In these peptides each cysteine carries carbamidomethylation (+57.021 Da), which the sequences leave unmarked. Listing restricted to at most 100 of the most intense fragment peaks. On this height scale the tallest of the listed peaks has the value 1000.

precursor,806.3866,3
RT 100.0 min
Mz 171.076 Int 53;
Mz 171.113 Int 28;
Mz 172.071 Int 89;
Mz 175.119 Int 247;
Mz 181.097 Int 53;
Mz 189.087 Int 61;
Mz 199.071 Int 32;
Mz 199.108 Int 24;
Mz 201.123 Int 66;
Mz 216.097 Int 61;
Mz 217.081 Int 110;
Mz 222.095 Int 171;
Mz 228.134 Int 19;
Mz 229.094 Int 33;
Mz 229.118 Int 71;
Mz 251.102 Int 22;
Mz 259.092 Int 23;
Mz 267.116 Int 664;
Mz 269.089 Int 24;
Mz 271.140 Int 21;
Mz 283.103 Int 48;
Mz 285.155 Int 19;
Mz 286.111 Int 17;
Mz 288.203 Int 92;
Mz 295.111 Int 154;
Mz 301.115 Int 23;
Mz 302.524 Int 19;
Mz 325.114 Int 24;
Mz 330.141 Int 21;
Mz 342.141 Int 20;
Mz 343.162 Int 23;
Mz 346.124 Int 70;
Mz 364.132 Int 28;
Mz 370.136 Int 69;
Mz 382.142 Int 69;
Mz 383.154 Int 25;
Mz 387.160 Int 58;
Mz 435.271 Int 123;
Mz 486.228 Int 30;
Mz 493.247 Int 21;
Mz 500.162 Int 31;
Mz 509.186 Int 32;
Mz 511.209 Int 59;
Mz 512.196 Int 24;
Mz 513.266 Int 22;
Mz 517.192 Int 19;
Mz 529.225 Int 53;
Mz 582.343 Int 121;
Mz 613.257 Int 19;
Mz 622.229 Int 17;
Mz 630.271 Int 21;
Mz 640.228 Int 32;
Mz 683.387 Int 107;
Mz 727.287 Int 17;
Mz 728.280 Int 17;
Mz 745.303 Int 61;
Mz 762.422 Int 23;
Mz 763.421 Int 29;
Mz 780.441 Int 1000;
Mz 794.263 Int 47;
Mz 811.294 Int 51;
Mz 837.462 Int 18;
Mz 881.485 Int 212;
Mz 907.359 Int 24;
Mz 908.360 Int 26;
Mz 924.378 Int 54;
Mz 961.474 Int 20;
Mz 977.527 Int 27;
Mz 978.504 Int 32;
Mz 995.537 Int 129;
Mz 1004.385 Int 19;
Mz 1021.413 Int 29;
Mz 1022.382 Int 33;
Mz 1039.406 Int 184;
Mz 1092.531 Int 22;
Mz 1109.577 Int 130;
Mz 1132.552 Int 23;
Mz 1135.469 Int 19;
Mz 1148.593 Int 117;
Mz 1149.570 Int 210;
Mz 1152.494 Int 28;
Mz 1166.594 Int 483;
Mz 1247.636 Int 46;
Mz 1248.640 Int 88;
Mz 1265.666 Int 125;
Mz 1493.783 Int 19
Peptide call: MYSEEGNLDIVGNNTPTFFLR
How sure: firm
PTMs: none
Intensity explained: 85%
Bonds covered: 17 of 20
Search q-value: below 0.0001
Neutral mass: 2416.138 Da
Annotation:
m/z 171.11: internal TP-28
m/z 172.07: internal GN
m/z 175.12: y1
m/z 181.10: internal TP-18
m/z 189.09: internal SE-28
m/z 199.07: internal SE-18
m/z 199.11: internal TP
m/z 201.12: internal LD-28
m/z 216.10: internal NT
m/z 217.08: internal SE
m/z 228.13: internal NL
m/z 229.09: internal NN
m/z 229.12: internal LD
m/z 251.10: internal YS
m/z 259.09: internal EE
m/z 267.12: a2
m/z 271.14: internal VGN
m/z 283.10: internal EGN-18
m/z 285.16: internal GNL
m/z 288.20: y2
m/z 295.11: b2
m/z 301.12: internal EGN
m/z 330.14: internal NNT
m/z 343.16: internal NLD
m/z 346.12: internal SEE
m/z 364.13: b3-18
m/z 382.14: b3
m/z 387.16: internal GNNT
m/z 435.27: y3
m/z 493.25: internal PTFF
m/z 509.19: internal YSEE
m/z 582.34: y4
m/z 640.23: b5
m/z 683.39: y5
m/z 762.42: y6-18
m/z 763.42: y6-17
m/z 780.44: y6
m/z 794.26: b7-17
m/z 811.29: b7
m/z 881.49: y7
m/z 907.36: b8-17
m/z 908.36: b8-17+i
m/z 924.38: b8
m/z 977.53: y8-18
m/z 978.50: y8-17
m/z 995.54: y8
m/z 1022.38: b9-17
m/z 1039.41: b9
m/z 1109.58: y9
m/z 1135.47: b10-17
m/z 1148.59: y10-18
m/z 1149.57: y10-17
m/z 1152.49: b10
m/z 1166.59: y10
m/z 1248.64: y11-17
m/z 1265.67: y11
m/z 1493.78: y13

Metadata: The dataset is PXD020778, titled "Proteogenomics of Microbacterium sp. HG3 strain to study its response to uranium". The sample under study is from Microbacterium sp. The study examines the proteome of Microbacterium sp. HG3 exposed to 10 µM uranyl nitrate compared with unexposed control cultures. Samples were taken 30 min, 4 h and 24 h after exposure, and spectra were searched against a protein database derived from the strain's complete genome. Sample details: strain: HG3. Digestion enzyme: trypsin. Run on Q Exactive HF.